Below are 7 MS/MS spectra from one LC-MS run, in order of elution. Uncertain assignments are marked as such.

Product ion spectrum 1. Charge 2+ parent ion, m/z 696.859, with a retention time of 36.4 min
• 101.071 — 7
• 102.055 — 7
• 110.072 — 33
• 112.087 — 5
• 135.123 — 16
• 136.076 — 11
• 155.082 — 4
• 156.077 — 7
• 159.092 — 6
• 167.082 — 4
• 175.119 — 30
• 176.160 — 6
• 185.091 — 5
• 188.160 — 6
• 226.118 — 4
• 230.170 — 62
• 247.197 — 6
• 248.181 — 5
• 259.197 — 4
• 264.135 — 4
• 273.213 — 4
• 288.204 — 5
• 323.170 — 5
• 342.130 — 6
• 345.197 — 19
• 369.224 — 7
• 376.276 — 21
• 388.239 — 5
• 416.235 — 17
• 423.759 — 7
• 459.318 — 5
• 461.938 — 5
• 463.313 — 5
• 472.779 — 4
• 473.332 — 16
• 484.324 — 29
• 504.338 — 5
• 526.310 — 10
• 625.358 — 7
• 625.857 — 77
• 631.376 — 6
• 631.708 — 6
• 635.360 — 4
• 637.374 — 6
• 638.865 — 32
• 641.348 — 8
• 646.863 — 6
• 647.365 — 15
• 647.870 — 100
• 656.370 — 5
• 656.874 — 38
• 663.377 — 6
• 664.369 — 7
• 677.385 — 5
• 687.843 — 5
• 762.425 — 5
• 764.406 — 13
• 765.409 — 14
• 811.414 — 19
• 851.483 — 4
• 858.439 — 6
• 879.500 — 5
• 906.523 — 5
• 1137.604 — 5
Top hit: [TMT6plex]-DAPQTS[Phospho]PVLR
Match probability: 90%
Lower-ranked matches: [TMT6plex]-DAPQT[Phospho]SPVLR (confidence 5%)
The fragments leave the site open.
Modifications: a TMT 6/10/11-plex tag on the N-terminus and phosphorylation on S6 | Molecular formula: C54[13C]4H99N15[15N]O21P | Protein's organism: Mus musculus | Precursor neutral mass: 1391.703 Da | Order not fixed by the main ion series: P3-Q4, T5-S6, P7-V8
Labelled peaks, assuming the first:
• 101.071 — 7 [Imm-Q]
• 102.055 — 7 [?]
• 110.072 — 33 [?]
• 112.087 — 5 [Imm-R-NH3]
• 135.123 — 16 [?]
• 136.076 — 11 [?]
• 155.082 — 4 [?]
• 156.077 — 7 [?]
• 159.092 — 6 [?]
• 167.082 — 4 [?]
• 175.119 — 30 [y1]
• 176.160 — 6 [?]
• 185.091 — 5 [?]
• 188.160 — 6 [?]
• 226.118 — 4 [?]
• 230.170 — 62 [intact tag]
• 247.197 — 6 [?]
• 248.181 — 5 [?]
• 259.197 — 4 [?]
• 264.135 — 4 [?]
• 273.213 — 4 [?]
• 288.204 — 5 [y2]
• 323.170 — 5 [?]
• 342.130 — 6 [?]
• 345.197 — 19 [b1]
• 369.224 — 7 [?]
• 376.276 — 21 [?]
• 388.239 — 5 [a2]
• 416.235 — 17 [b2]
• 423.759 — 7 [?]
• 459.318 — 5 [?]
• 461.938 — 5 [?]
• 463.313 — 5 [?]
• 472.779 — 4 [?]
• 473.332 — 16 [?]
• 484.324 — 29 [y4]
• 504.338 — 5 [?]
• 526.310 — 10 [?]
• 625.358 — 7 [?]
• 625.857 — 77 [?]
• 631.376 — 6 [?]
• 631.708 — 6 [?]
• 635.360 — 4 [?]
• 637.374 — 6 [?]
• 638.865 — 32 [?]
• 641.348 — 8 [b4]
• 646.863 — 6 [?]
• 647.365 — 15 [?]
• 647.870 — 100 [precursor-H3PO4 2+]
• 656.370 — 5 [?]
• 656.874 — 38 [?]
• 663.377 — 6 [?]
• 664.369 — 7 [?]
• 677.385 — 5 [?]
• 687.843 — 5 [?]
• 762.425 — 5 [?]
• 764.406 — 13 [?]
• 765.409 — 14 [?]
• 811.414 — 19 [b6-H3PO4]
• 851.483 — 4 [?]
• 858.439 — 6 [?]
• 879.500 — 5 [y8-H3PO4]
• 906.523 — 5 [?]
• 1137.604 — 5 [?]

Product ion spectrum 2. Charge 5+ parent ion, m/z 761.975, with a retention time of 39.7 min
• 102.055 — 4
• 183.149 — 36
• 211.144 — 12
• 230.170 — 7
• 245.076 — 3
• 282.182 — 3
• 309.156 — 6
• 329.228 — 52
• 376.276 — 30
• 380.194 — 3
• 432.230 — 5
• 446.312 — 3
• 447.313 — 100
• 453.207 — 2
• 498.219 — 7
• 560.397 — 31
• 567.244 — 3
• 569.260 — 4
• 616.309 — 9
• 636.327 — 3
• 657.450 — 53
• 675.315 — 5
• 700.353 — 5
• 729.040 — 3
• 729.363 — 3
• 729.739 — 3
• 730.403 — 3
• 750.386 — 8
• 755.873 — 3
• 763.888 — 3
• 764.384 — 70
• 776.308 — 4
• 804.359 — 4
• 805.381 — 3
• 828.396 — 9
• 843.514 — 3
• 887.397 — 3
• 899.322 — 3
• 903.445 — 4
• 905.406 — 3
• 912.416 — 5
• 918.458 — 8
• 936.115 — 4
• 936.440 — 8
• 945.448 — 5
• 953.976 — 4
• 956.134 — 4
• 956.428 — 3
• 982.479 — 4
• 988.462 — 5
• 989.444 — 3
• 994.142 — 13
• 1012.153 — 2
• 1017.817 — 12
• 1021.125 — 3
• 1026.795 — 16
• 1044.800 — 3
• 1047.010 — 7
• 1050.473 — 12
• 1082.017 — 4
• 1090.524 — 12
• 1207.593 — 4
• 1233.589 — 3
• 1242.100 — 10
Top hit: [TMT6plex]-SDNEETLGRPAQPPNAGESPHS[Phospho]PGVEDAPIAK[TMT6plex]
Match probability: 95%
Modifications: a TMT 6/10/11-plex tag on the N-terminus, phosphorylation on S22 and a TMT 6/10/11-plex tag on K32 | Molecular formula: C153[13C]8H256N43[15N]2O59P | Protein's organism: Mus musculus | Precursor neutral mass: 3804.839 Da | Order not fixed by the main ion series: S1-D2, N3-E4, L7-R9, P10-A11, P13-N15, P20-H21, S22-G24, V25-E26
Labelled peaks:
• 102.055 — 4 [Imm-E]
• 183.149 — 36 [internal-PI-CO]
• 211.144 — 12 [internal-PI]
• 230.170 — 7 [intact tag]
• 245.076 — 3 [internal-ED]
• 282.182 — 3 [internal-API]
• 309.156 — 6 [internal-PPN]
• 329.228 — 52 [y4 2+]
• 376.276 — 30 [y1]
• 380.194 — 3 [internal-PPNA]
• 432.230 — 5 [b2]
• 446.312 — 3 [?]
• 447.313 — 100 [y2]
• 453.207 — 2 [?]
• 498.219 — 7 [internal-PGVED]
• 560.397 — 31 [y3]
• 567.244 — 3 [?]
• 569.260 — 4 [internal-PGVEDA]
• 616.309 — 9 [b9 2+]
• 636.327 — 3 [?]
• 657.450 — 53 [y4]
• 675.315 — 5 [b4]
• 700.353 — 5 [b11 2+]
• 729.040 — 3 [?]
• 729.363 — 3 [?]
• 729.739 — 3 [?]
• 730.403 — 3 [?]
• 750.386 — 8 [?]
• 755.873 — 3 [b12-NH3 2+]
• 763.888 — 3 [?]
• 764.384 — 70 [b12 2+]
• 776.308 — 4 [?]
• 804.359 — 4 [b5]
• 805.381 — 3 [b21 3+]
• 828.396 — 9 [?]
• 843.514 — 3 [y6]
• 887.397 — 3 [b6-H2O]
• 899.322 — 3 [?]
• 903.445 — 4 [?]
• 905.406 — 3 [b6]
• 912.416 — 5 [b24 3+]
• 918.458 — 8 [b15 2+]
• 936.115 — 4 [?]
• 936.440 — 8 [?]
• 945.448 — 5 [?]
• 953.976 — 4 [b16 2+]
• 956.134 — 4 [?]
• 956.428 — 3 [?]
• 982.479 — 4 [b17 2+]
• 988.462 — 5 [?]
• 989.444 — 3 [?]
• 994.142 — 13 [?]
• 1012.153 — 2 [?]
• 1017.817 — 12 [?]
• 1021.125 — 3 [?]
• 1026.795 — 16 [b27 3+]
• 1044.800 — 3 [?]
• 1047.010 — 7 [b18 2+]
• 1050.473 — 12 [b28 3+]
• 1082.017 — 4 [b19-NH3 2+]
• 1090.524 — 12 [b19 2+]
• 1207.593 — 4 [?]
• 1233.589 — 3 [?]
• 1242.100 — 10 [b22-H3PO4 2+]

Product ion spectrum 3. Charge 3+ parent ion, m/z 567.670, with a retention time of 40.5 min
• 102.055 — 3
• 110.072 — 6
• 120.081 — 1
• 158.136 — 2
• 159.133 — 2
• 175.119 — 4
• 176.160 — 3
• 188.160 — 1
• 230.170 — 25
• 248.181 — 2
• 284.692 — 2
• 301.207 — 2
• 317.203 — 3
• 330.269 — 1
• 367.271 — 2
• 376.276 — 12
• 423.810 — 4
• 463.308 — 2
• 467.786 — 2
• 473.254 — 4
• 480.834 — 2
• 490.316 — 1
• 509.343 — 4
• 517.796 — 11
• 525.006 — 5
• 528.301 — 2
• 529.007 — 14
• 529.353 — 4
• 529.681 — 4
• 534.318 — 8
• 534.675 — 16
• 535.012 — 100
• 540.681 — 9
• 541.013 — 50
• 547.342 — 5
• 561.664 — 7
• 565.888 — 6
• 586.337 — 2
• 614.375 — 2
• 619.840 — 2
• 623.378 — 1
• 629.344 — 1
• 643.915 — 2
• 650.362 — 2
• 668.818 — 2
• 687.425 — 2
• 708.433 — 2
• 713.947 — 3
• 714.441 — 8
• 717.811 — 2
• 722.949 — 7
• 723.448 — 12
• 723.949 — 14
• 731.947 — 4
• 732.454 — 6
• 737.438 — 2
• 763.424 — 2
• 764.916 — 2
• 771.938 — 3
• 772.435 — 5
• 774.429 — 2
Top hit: [TMT6plex]-SSS[Phospho]LGNLK[TMT6plex]K[TMT6plex]
Match probability: 55%
Lower-ranked matches: [TMT6plex]-SS[Phospho]SLGNLK[TMT6plex]K[TMT6plex] (confidence 45%)
The fragments leave the site open.
Protein's organism: Mus musculus | Precursor neutral mass: 1699.988 Da
Labelled peaks, assuming the first:
• 102.055 — 3 [?]
• 110.072 — 6 [?]
• 120.081 — 1 [?]
• 158.136 — 2 [?]
• 159.133 — 2 [?]
• 175.119 — 4 [?]
• 176.160 — 3 [?]
• 188.160 — 1 [?]
• 230.170 — 25 [intact tag]
• 248.181 — 2 [?]
• 284.692 — 2 [?]
• 301.207 — 2 [?]
• 317.203 — 3 [b1]
• 330.269 — 1 [?]
• 367.271 — 2 [y2 2+]
• 376.276 — 12 [y1]
• 423.810 — 4 [y3 2+]
• 463.308 — 2 [?]
• 467.786 — 2 [?]
• 473.254 — 4 [b3-H3PO4]
• 480.834 — 2 [y4 2+]
• 490.316 — 1 [?]
• 509.343 — 4 [y5 2+]
• 517.796 — 11 [?]
• 525.006 — 5 [?]
• 528.301 — 2 [?]
• 529.007 — 14 [?]
• 529.353 — 4 [?]
• 529.681 — 4 [?]
• 534.318 — 8 [?]
• 534.675 — 16 [?]
• 535.012 — 100 [precursor-H3PO4 3+]
• 540.681 — 9 [?]
• 541.013 — 50 [?]
• 547.342 — 5 [?]
• 561.664 — 7 [precursor-H2O 3+]
• 565.888 — 6 [y6 2+]
• 586.337 — 2 [b4-H3PO4]
• 614.375 — 2 [b8-H3PO4 2+]
• 619.840 — 2 [?]
• 623.378 — 1 [?]
• 629.344 — 1 [?]
• 643.915 — 2 [y8-H3PO4 2+]
• 650.362 — 2 [?]
• 668.818 — 2 [?]
• 687.425 — 2 [?]
• 708.433 — 2 [?]
• 713.947 — 3 [?]
• 714.441 — 8 [?]
• 717.811 — 2 [?]
• 722.949 — 7 [?]
• 723.448 — 12 [?]
• 723.949 — 14 [?]
• 731.947 — 4 [?]
• 732.454 — 6 [?]
• 737.438 — 2 [?]
• 763.424 — 2 [?]
• 764.916 — 2 [?]
• 771.938 — 3 [?]
• 772.435 — 5 [?]
• 774.429 — 2 [?]

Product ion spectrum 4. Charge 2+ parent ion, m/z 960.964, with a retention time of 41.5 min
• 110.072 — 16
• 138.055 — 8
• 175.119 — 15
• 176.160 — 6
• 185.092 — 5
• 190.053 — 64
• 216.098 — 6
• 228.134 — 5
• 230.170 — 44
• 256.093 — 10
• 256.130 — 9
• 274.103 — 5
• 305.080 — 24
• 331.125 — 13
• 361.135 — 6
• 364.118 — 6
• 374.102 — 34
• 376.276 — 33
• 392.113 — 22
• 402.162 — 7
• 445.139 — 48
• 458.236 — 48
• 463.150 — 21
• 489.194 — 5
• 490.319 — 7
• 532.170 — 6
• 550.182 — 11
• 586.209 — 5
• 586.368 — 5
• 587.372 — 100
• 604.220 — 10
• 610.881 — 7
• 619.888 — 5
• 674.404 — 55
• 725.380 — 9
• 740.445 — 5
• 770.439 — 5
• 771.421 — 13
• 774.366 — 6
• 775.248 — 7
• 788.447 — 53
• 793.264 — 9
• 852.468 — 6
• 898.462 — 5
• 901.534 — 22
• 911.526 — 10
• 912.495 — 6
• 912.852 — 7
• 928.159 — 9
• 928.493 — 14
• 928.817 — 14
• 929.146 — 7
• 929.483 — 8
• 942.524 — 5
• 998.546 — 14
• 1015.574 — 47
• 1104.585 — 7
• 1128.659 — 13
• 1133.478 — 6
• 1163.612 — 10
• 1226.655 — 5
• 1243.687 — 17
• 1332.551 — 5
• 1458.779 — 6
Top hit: [Acetyl]-M[Oxidation]DSASQDINLNSPNK[TMT6plex]
Match probability: 99%
Modifications: acetylation on the N-terminus, oxidation on M1 and a TMT 6/10/11-plex tag on K15 | Molecular formula: C75[13C]4H130N21[15N]O31S | Protein's organism: Mus musculus | Precursor neutral mass: 1919.913 Da | Order not fixed by the main ion series: none
Labelled peaks:
• 110.072 — 16 [?]
• 138.055 — 8 [?]
• 175.119 — 15 [?]
• 176.160 — 6 [?]
• 185.092 — 5 [internal-SP]
• 190.053 — 64 [b1]
• 216.098 — 6 [internal-SQ]
• 228.134 — 5 [internal-IN]
• 230.170 — 44 [intact tag]
• 256.093 — 10 [internal-DSA-H2O]
• 256.130 — 9 [?]
• 274.103 — 5 [internal-DSA]
• 305.080 — 24 [b2]
• 331.125 — 13 [internal-SQD]
• 361.135 — 6 [internal-DSAS]
• 364.118 — 6 [a3]
• 374.102 — 34 [b3-H2O]
• 376.276 — 33 [y1]
• 392.113 — 22 [b3]
• 402.162 — 7 [internal-ASQD]
• 445.139 — 48 [b4-H2O]
• 458.236 — 48 [?]
• 463.150 — 21 [b4]
• 489.194 — 5 [?]
• 490.319 — 7 [y2]
• 532.170 — 6 [b5-H2O]
• 550.182 — 11 [b5]
• 586.209 — 5 [?]
• 586.368 — 5 [?]
• 587.372 — 100 [y3]
• 604.220 — 10 [?]
• 610.881 — 7 [?]
• 619.888 — 5 [?]
• 674.404 — 55 [y4]
• 725.380 — 9 [?]
• 740.445 — 5 [?]
• 770.439 — 5 [y5-H2O]
• 771.421 — 13 [y5-NH3]
• 774.366 — 6 [?]
• 775.248 — 7 [?]
• 788.447 — 53 [y5]
• 793.264 — 9 [b7]
• 852.468 — 6 [?]
• 898.462 — 5 [?]
• 901.534 — 22 [y6]
• 911.526 — 10 [?]
• 912.495 — 6 [?]
• 912.852 — 7 [?]
• 928.159 — 9 [?]
• 928.493 — 14 [?]
• 928.817 — 14 [?]
• 929.146 — 7 [?]
• 929.483 — 8 [?]
• 942.524 — 5 [?]
• 998.546 — 14 [y7-NH3]
• 1015.574 — 47 [y7]
• 1104.585 — 7 [?]
• 1128.659 — 13 [y8]
• 1133.478 — 6 [b10]
• 1163.612 — 10 [?]
• 1226.655 — 5 [y9-NH3]
• 1243.687 — 17 [y9]
• 1332.551 — 5 [?]
• 1458.779 — 6 [y11]

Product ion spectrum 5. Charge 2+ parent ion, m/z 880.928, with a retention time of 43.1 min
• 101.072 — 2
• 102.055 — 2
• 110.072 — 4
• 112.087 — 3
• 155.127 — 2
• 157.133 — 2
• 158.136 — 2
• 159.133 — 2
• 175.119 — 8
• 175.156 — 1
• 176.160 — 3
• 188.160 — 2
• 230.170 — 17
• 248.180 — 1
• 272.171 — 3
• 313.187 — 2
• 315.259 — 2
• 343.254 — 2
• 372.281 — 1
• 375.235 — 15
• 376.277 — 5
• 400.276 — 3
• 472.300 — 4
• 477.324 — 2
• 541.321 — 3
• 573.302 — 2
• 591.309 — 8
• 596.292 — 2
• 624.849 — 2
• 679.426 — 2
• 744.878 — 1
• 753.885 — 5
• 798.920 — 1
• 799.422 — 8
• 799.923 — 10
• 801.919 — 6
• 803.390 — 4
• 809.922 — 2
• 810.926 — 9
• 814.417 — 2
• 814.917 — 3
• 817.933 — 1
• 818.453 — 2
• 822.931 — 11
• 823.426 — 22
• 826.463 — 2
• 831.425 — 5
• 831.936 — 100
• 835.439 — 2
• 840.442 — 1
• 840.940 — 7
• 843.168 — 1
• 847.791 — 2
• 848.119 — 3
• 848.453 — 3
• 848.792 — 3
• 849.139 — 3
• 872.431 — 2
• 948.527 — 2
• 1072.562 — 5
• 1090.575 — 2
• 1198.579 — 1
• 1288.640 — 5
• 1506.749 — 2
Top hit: [TMT6plex]-LES[Phospho]YRPDTDLSR
Match probability: 99%
Modifications: a TMT 6/10/11-plex tag on the N-terminus and phosphorylation on S3 | Molecular formula: C69[13C]4H119N19[15N]O28P | Protein's organism: Mus musculus | Precursor neutral mass: 1759.841 Da | Order not fixed by the main ion series: S3-R5, P6-D7, T8-D9, L10-S11
Labelled peaks:
• 101.072 — 2 [?]
• 102.055 — 2 [Imm-E]
• 110.072 — 4 [?]
• 112.087 — 3 [Imm-R-NH3]
• 155.127 — 2 [?]
• 157.133 — 2 [?]
• 158.136 — 2 [?]
• 159.133 — 2 [?]
• 175.119 — 8 [y1]
• 175.156 — 1 [?]
• 176.160 — 3 [?]
• 188.160 — 2 [?]
• 230.170 — 17 [intact tag]
• 248.180 — 1 [?]
• 272.171 — 3 [?]
• 313.187 — 2 [?]
• 315.259 — 2 [a1]
• 343.254 — 2 [b1]
• 372.281 — 1 [?]
• 375.235 — 15 [y3]
• 376.277 — 5 [?]
• 400.276 — 3 [?]
• 472.300 — 4 [b2]
• 477.324 — 2 [?]
• 541.321 — 3 [b3-H3PO4]
• 573.302 — 2 [y5-H2O]
• 591.309 — 8 [y5]
• 596.292 — 2 [y10-H3PO4 2+]
• 624.849 — 2 [?]
• 679.426 — 2 [?]
• 744.878 — 1 [b11-H3PO4 2+]
• 753.885 — 5 [?]
• 798.920 — 1 [?]
• 799.422 — 8 [?]
• 799.923 — 10 [?]
• 801.919 — 6 [?]
• 803.390 — 4 [y7]
• 809.922 — 2 [?]
• 810.926 — 9 [?]
• 814.417 — 2 [?]
• 814.917 — 3 [?]
• 817.933 — 1 [?]
• 818.453 — 2 [?]
• 822.931 — 11 [?]
• 823.426 — 22 [?]
• 826.463 — 2 [?]
• 831.425 — 5 [?]
• 831.936 — 100 [precursor-H3PO4 2+]
• 835.439 — 2 [?]
• 840.442 — 1 [?]
• 840.940 — 7 [?]
• 843.168 — 1 [?]
• 847.791 — 2 [?]
• 848.119 — 3 [?]
• 848.453 — 3 [?]
• 848.792 — 3 [?]
• 849.139 — 3 [?]
• 872.431 — 2 [?]
• 948.527 — 2 [?]
• 1072.562 — 5 [b7-H3PO4]
• 1090.575 — 2 [?]
• 1198.579 — 1 [?]
• 1288.640 — 5 [b9-H3PO4]
• 1506.749 — 2 [?]

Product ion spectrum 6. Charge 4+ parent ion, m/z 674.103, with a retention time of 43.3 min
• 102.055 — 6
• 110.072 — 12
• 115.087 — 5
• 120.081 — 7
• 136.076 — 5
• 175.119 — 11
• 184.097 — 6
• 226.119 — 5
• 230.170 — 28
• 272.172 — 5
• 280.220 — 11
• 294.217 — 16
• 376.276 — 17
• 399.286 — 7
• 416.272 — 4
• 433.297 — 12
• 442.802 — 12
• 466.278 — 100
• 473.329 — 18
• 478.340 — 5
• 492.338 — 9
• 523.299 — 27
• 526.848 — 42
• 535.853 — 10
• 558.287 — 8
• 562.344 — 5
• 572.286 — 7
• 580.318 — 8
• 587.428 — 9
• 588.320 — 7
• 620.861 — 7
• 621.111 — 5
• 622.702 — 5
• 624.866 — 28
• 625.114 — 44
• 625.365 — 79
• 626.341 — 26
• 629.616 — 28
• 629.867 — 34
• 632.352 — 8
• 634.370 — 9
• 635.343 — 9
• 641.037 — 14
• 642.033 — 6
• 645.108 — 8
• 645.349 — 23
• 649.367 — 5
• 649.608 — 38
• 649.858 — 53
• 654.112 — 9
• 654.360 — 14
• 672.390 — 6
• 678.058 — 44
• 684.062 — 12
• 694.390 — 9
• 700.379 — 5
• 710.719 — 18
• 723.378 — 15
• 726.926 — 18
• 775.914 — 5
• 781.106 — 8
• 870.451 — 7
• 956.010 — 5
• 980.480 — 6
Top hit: [TMT6plex]-K[TMT6plex]PLSVS[Phospho]PSTDGLRSPS[Phospho]PPPR
Match probability: 80%
Lower-ranked matches: [TMT6plex]-K[TMT6plex]PLSVS[Phospho]PSTDGLRS[Phospho]PSPPPR (confidence 15%)
The fragments leave the site open.
Precursor neutral mass: 2692.383 Da
Labelled peaks, assuming the first:
• 102.055 — 6 [?]
• 110.072 — 12 [?]
• 115.087 — 5 [?]
• 120.081 — 7 [?]
• 136.076 — 5 [?]
• 175.119 — 11 [y1]
• 184.097 — 6 [?]
• 226.119 — 5 [?]
• 230.170 — 28 [intact tag]
• 272.172 — 5 [y2]
• 280.220 — 11 [?]
• 294.217 — 16 [b1 2+]
• 376.276 — 17 [?]
• 399.286 — 7 [b3 2+]
• 416.272 — 4 [?]
• 433.297 — 12 [?]
• 442.802 — 12 [b4 2+]
• 466.278 — 100 [y4]
• 473.329 — 18 [?]
• 478.340 — 5 [?]
• 492.338 — 9 [b5 2+]
• 523.299 — 27 [y10-H3PO4 2+]
• 526.848 — 42 [b6-H3PO4 2+]
• 535.853 — 10 [?]
• 558.287 — 8 [?]
• 562.344 — 5 [?]
• 572.286 — 7 [y10 2+]
• 580.318 — 8 [?]
• 587.428 — 9 [b1]
• 588.320 — 7 [?]
• 620.861 — 7 [?]
• 621.111 — 5 [?]
• 622.702 — 5 [?]
• 624.866 — 28 [?]
• 625.114 — 44 [?]
• 625.365 — 79 [?]
• 626.341 — 26 [?]
• 629.616 — 28 [?]
• 629.867 — 34 [?]
• 632.352 — 8 [y6-H3PO4]
• 634.370 — 9 [?]
• 635.343 — 9 [?]
• 641.037 — 14 [?]
• 642.033 — 6 [?]
• 645.108 — 8 [?]
• 645.349 — 23 [?]
• 649.367 — 5 [?]
• 649.608 — 38 [precursor-H3PO4 4+]
• 649.858 — 53 [precursor-H3PO4 4+ isotope]
• 654.112 — 9 [?]
• 654.360 — 14 [?]
• 672.390 — 6 [?]
• 678.058 — 44 [?]
• 684.062 — 12 [?]
• 694.390 — 9 [?]
• 700.379 — 5 [?]
• 710.719 — 18 [?]
• 723.378 — 15 [y14-H3PO4 2+]
• 726.926 — 18 [b10-H3PO4 2+]
• 775.914 — 5 [b10 2+]
• 781.106 — 8 [?]
• 870.451 — 7 [?]
• 956.010 — 5 [?]
• 980.480 — 6 [?]

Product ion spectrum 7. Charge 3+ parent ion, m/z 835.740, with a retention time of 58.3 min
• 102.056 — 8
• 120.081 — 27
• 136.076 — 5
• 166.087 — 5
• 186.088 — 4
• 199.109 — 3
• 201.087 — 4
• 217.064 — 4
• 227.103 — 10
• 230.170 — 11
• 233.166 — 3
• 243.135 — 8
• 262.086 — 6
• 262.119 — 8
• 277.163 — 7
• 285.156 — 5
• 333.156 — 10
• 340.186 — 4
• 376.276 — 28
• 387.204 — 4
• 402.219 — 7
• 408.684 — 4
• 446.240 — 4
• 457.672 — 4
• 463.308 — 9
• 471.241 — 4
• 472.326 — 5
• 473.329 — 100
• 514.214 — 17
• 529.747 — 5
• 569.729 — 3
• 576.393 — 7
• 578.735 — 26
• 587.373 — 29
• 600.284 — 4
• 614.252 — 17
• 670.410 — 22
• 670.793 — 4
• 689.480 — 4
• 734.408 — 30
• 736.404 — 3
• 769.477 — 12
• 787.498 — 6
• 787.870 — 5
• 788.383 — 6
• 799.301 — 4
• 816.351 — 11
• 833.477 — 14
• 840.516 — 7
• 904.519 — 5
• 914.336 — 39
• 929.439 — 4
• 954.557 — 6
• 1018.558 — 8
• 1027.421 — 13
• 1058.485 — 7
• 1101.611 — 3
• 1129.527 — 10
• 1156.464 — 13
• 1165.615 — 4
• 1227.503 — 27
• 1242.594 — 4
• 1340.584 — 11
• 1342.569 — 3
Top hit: [TMT6plex]-GDS[Phospho]ETDLEALFNAVM[Oxidation]NPK[TMT6plex]
Match probability: 95%
Lower-ranked matches: [TMT6plex]-GDSET[Phospho]DLEALFNAVM[Oxidation]NPK[TMT6plex] (confidence 5%)
The fragments leave the site open.
Modifications: a TMT 6/10/11-plex tag on the N-terminus, phosphorylation on S3, oxidation on M15 and a TMT 6/10/11-plex tag on K18 | Molecular formula: C99[13C]8H172N23[15N]2O39PS | Protein's organism: Mus musculus | Precursor neutral mass: 2504.198 Da | Order not fixed by the main ion series: G1-D2, S3-D6
Labelled peaks, assuming the first:
• 102.056 — 8 [Imm-E]
• 120.081 — 27 [Imm-F]
• 136.076 — 5 [?]
• 166.087 — 5 [?]
• 186.088 — 4 [internal-NA]
• 199.109 — 3 [?]
• 201.087 — 4 [internal-EA]
• 217.064 — 4 [?]
• 227.103 — 10 [?]
• 230.170 — 11 [intact tag]
• 233.166 — 3 [?]
• 243.135 — 8 [internal-LE]
• 262.086 — 6 [internal-M[Oxidation]N]
• 262.119 — 8 [internal-FN]
• 277.163 — 7 [?]
• 285.156 — 5 [internal-NAV]
• 333.156 — 10 [internal-FNA]
• 340.186 — 4 [?]
• 376.276 — 28 [y1]
• 387.204 — 4 [?]
• 402.219 — 7 [b2]
• 408.684 — 4 [?]
• 446.240 — 4 [internal-ALFN]
• 457.672 — 4 [?]
• 463.308 — 9 [?]
• 471.241 — 4 [b3-H3PO4]
• 472.326 — 5 [?]
• 473.329 — 100 [y2]
• 514.214 — 17 [?]
• 529.747 — 5 [?]
• 569.729 — 3 [?]
• 576.393 — 7 [?]
• 578.735 — 26 [?]
• 587.373 — 29 [y3]
• 600.284 — 4 [b4-H3PO4]
• 614.252 — 17 [?]
• 670.410 — 22 [y4-CH4SO]
• 670.793 — 4 [?]
• 689.480 — 4 [?]
• 734.408 — 30 [y4]
• 736.404 — 3 [?]
• 769.477 — 12 [y5-CH4SO]
• 787.498 — 6 [?]
• 787.870 — 5 [?]
• 788.383 — 6 [?]
• 799.301 — 4 [?]
• 816.351 — 11 [?]
• 833.477 — 14 [y5]
• 840.516 — 7 [y6-CH4SO]
• 904.519 — 5 [y6]
• 914.336 — 39 [b6]
• 929.439 — 4 [b7-H3PO4]
• 954.557 — 6 [y7-CH4SO]
• 1018.558 — 8 [y7]
• 1027.421 — 13 [b7]
• 1058.485 — 7 [b8-H3PO4]
• 1101.611 — 3 [?]
• 1129.527 — 10 [b9-H3PO4]
• 1156.464 — 13 [b8]
• 1165.615 — 4 [?]
• 1227.503 — 27 [b9]
• 1242.594 — 4 [?]
• 1340.584 — 11 [b10]
• 1342.569 — 3 [?]

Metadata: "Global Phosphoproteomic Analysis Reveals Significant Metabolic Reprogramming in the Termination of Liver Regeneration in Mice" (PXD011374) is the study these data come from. The sample was sourced from Mus musculus. Recorded for this sample: material: liver; extract: phosphopeptides (IMAC enrichment). The protease used was trypsin. Precursors were fragmented using HCD; instrument: Q Exactive Plus.